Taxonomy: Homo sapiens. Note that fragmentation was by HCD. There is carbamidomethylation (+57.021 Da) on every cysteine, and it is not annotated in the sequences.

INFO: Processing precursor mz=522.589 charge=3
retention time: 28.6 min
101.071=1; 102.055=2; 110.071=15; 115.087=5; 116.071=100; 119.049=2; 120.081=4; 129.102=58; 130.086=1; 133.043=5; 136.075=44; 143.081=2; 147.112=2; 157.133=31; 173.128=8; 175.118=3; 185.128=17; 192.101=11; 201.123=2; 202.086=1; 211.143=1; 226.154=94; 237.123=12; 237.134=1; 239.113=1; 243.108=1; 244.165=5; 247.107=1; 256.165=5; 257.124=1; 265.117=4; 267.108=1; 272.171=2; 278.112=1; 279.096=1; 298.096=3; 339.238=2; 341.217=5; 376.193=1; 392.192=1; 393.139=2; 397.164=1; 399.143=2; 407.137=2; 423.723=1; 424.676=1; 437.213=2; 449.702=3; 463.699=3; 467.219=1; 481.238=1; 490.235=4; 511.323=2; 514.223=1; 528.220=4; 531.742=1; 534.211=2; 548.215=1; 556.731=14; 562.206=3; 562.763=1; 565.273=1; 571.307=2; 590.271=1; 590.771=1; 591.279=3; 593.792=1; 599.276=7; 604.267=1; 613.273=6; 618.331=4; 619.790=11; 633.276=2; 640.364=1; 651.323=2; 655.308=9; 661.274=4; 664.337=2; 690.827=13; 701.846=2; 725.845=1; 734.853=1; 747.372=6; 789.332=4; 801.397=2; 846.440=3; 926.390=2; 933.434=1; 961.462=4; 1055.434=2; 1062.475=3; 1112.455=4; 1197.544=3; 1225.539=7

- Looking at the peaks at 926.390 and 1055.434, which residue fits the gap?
  The gap equals 129.044 and corresponds to glutamate (E), which has a residue mass of 129.043.

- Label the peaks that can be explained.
  y(1) (116.071), y(2)-H2O (226.154), Y immonium (136.075), H immonium (110.071), b(9) 2+ (556.731), a(2) (237.123), b(10) (1225.539), b(10) 2+ (613.273), y(5) 2+ (256.165), y(2) (244.165), C(cam) immonium (133.043), y(3) (341.217), b(6) (789.332), b(2) (265.117), b(9) (1112.455), b(5) (661.274), b(8) 2+ (528.220), a(10) (1197.544), b(7) 2+ (463.699), internal CH (298.096), b(4) (562.206), y(12) 2+ (701.846), internal HEGL (437.213), y(11) 2+ (651.323), y(5) (511.323), internal TCH (399.143), y(10) 2+ (571.307), b(3)-H2O (407.137), b(7) (926.390), b(8) (1055.434), a(5) (633.276), a(4) (534.211), E immonium (102.055), internal LPK (339.238), internal LP (211.143), y(6) (640.364), b(9)-NH3 2+ (548.215), Q immonium (101.071), b(10)-H2O 2+ (604.267), internal HV (237.134), internal HE-CO (239.113), b(12) 2+ (725.845), internal CHV (397.164), internal HE (267.108), b(2)-H2O (247.107)

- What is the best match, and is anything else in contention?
  YTCHVQHEGLPKP [99%]

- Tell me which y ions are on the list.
  y1, y2, y3, y5, y6, y10, y11 and y12.

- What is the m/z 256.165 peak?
  Peak at m/z 256.165, assigned y(5) 2+: the last 5 residues (GLPKP), charge 2+.